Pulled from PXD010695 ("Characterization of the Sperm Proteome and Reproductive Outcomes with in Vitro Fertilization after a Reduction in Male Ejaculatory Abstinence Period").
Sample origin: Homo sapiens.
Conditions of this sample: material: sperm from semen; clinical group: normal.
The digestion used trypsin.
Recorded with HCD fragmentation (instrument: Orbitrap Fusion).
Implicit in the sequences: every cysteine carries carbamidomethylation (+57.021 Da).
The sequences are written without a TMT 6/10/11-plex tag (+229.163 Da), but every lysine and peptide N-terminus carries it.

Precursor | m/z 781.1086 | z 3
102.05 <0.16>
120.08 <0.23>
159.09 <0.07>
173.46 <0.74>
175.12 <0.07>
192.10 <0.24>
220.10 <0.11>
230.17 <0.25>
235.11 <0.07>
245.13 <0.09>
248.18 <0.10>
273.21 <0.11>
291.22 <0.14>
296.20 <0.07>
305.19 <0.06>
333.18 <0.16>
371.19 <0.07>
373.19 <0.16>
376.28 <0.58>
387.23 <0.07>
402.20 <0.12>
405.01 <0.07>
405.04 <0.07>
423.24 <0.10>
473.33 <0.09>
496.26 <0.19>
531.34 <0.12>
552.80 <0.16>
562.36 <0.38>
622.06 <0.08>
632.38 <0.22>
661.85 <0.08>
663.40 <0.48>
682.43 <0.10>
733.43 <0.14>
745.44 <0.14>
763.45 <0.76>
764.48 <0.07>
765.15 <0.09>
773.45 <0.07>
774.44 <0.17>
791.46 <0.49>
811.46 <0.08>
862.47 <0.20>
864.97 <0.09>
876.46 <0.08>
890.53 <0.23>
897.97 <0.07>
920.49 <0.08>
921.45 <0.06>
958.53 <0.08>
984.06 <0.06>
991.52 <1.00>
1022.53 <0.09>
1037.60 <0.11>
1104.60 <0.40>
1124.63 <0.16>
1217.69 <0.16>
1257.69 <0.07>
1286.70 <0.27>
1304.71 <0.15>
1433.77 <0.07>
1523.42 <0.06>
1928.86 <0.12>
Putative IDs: {"TTVTTEELLSFVQTWK": "almost certain"}
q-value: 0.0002; Protein's organism: Homo sapiens; Stretches of unproven order: T1-V3
Peaks accounted for:
102.05 <0.16> [immonium E]
120.08 <0.23> [immonium F]
159.09 <0.07> [immonium W]
173.46 <0.74> [unassigned]
175.12 <0.07> [unassigned]
192.10 <0.24> [unassigned]
220.10 <0.11> [unassigned]
230.17 <0.25> [intact tag]
235.11 <0.07> [internal SF]
245.13 <0.09> [unassigned]
248.18 <0.10> [unassigned]
273.21 <0.11> [unassigned]
291.22 <0.14> [unassigned]
296.20 <0.07> [unassigned]
305.19 <0.06> [unassigned]
333.18 <0.16> [unassigned]
371.19 <0.07> [unassigned]
373.19 <0.16> [unassigned]
376.28 <0.58> [y1]
387.23 <0.07> [y4-H2O++]
402.20 <0.12> [unassigned]
405.01 <0.07> [unassigned]
405.04 <0.07> [unassigned]
423.24 <0.10> [unassigned]
473.33 <0.09> [unassigned]
496.26 <0.19> [unassigned]
531.34 <0.12> [b3]
552.80 <0.16> [unassigned]
562.36 <0.38> [y2]
622.06 <0.08> [unassigned]
632.38 <0.22> [b4]
661.85 <0.08> [unassigned]
663.40 <0.48> [y3]
682.43 <0.10> [unassigned]
733.43 <0.14> [b5]
745.44 <0.14> [unassigned]
763.45 <0.76> [unassigned]
764.48 <0.07> [unassigned]
765.15 <0.09> [unassigned]
773.45 <0.07> [y4-H2O]
774.44 <0.17> [y4-NH3]
791.46 <0.49> [y4]
811.46 <0.08> [unassigned]
862.47 <0.20> [b6]
864.97 <0.09> [unassigned]
876.46 <0.08> [unassigned]
890.53 <0.23> [y5]
897.97 <0.07> [unassigned]
920.49 <0.08> [unassigned]
921.45 <0.06> [unassigned]
958.53 <0.08> [unassigned]
984.06 <0.06> [unassigned]
991.52 <1.00> [b7]
1022.53 <0.09> [unassigned]
1037.60 <0.11> [y6]
1104.60 <0.40> [b8]
1124.63 <0.16> [y7]
1217.69 <0.16> [b9]
1257.69 <0.07> [unassigned]
1286.70 <0.27> [b10-H2O]
1304.71 <0.15> [b10]
1433.77 <0.07> [b11-H2O]
1523.42 <0.06> [unassigned]
1928.86 <0.12> [unassigned]